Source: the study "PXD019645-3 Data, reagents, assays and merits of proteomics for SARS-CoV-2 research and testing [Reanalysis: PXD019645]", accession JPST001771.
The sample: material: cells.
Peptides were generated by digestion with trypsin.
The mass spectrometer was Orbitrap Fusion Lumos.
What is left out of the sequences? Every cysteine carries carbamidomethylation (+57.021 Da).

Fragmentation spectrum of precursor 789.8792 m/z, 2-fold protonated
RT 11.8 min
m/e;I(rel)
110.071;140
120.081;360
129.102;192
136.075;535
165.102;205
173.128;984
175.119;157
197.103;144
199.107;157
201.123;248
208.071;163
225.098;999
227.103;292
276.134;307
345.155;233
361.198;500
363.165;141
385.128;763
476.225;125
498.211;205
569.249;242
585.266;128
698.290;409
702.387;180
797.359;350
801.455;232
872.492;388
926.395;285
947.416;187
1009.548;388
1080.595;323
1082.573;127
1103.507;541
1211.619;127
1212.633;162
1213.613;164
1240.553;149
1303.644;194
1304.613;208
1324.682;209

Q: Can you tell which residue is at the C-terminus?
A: It is arginine (R).

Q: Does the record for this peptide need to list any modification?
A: No modifications to list.

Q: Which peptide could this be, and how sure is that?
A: {"FQSIGVQVEDDWR": 0.99}

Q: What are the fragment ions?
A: 120.081 (imm F) | 175.119 (y1) | 276.134 (b2) | 345.155 (b3-H2O) | 361.198 (y2) | 363.165 (b3) | 476.225 (y3) | 947.416 (y7) | 1103.507 (y9)